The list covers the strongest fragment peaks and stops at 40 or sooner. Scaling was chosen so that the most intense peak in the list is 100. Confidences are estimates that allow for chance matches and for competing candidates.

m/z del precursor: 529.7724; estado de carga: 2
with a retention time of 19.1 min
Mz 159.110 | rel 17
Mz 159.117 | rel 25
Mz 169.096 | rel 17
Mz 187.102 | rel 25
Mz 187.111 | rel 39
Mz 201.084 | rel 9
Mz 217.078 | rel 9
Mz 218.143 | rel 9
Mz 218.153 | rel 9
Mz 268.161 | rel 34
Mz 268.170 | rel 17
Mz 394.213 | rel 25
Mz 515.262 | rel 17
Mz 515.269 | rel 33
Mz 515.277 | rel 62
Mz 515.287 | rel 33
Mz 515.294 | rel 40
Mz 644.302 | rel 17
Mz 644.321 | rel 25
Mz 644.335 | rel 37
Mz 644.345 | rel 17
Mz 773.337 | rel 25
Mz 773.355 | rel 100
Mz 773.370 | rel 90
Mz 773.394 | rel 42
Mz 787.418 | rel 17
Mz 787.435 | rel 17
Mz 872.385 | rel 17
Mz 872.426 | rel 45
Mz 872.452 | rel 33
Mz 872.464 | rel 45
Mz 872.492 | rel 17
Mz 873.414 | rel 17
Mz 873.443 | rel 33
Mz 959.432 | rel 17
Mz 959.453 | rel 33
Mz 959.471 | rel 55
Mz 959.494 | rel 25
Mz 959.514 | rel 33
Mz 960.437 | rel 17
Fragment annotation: 159.110 a2; 169.096 b2-H2O; 187.111 b2; 218.153 y2; 268.170 b3-H2O; 515.287 y5; 644.321 y6; 773.370 y7; 872.426 y8; 959.471 y9
Top candidate: VSVEEPAEAK
Certainty: 99%
Elemental formula: C45H75N11O18 | Calculated mass: 1057.5292 Da | Mass error: +1.0 ppm | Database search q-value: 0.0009 | Precursor neutral mass: 1057.530 Da | Order taken from the database: P6-E8, A9-K10

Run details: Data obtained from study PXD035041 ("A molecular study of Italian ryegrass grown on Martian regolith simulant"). Sample species: Lolium multiflorum. Recorded for this sample: material: root. Proteins were subjected to digestion with trypsin. The instrument in this experiment was TripleTOF 6600.